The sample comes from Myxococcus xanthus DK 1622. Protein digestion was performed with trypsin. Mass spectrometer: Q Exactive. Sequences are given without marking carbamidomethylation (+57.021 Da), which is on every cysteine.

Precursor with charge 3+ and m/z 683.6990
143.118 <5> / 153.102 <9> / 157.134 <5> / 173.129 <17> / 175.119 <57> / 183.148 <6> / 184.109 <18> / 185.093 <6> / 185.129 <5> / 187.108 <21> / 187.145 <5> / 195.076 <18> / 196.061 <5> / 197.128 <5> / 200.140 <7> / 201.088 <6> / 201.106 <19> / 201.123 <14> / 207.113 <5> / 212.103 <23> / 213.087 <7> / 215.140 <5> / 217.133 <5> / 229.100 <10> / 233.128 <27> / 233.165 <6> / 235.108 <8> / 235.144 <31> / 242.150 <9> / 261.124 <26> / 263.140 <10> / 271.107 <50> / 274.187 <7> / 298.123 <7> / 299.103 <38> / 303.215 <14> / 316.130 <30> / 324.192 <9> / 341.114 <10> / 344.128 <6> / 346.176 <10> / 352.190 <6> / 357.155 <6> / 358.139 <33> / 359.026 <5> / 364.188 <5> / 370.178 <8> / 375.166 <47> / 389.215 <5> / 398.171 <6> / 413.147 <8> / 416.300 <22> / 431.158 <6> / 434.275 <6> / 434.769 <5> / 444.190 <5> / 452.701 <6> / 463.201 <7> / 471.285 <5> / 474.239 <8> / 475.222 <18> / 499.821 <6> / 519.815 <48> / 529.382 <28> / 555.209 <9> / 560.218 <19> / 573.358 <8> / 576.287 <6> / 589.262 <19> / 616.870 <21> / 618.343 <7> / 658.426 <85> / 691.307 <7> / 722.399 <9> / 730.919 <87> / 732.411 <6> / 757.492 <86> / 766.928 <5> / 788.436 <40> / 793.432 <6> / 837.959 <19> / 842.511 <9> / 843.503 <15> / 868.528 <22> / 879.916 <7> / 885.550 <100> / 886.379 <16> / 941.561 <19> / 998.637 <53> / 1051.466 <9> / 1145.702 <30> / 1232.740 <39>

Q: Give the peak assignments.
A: 175.119 is y1, 184.109 is a2, 185.093 is int DP-28, 195.076 is b2-17, 200.140 is y3-17^2, 201.106 is int PM-28, 207.113 is int SF-28, 212.103 is b2, 213.087 is int DP, 229.100 is int PM, 233.128 is int PY-28, 235.108 is int SF, 235.144 is int YV-28, 242.150 is int LQ, 261.124 is int PY, 263.140 is int YV, 298.123 is int PMS-18, 303.215 is y2, 316.130 is int PMS, 344.128 is int DPM, 357.155 is b3-18, 358.139 is b3-17, 375.166 is b3, 416.300 is y3, 431.158 is int DPMS, 434.275 is y7-18^2, 434.769 is y7-17^2, 463.201 is int PMSF, 474.239 is b4, 475.222 is int PYVD, 499.821 is y8^2, 529.382 is y4, 573.358 is y9^2, 576.287 is int PMSFL, 589.262 is b5, 616.870 is y10^2, 658.426 is y5, 722.399 is y12-17^2, 730.919 is y12^2, 757.492 is y6, 788.436 is y13^2, 837.959 is y14^2, 868.528 is y7-17, 885.550 is y7, 886.379 is b8-18, 998.637 is y8, 1051.466 is b9, 1145.702 is y9, 1232.740 is y10

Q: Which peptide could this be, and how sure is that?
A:
1) NPYVDPMSFLQVELLKR (very strong)

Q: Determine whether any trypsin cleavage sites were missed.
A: 1: after K16.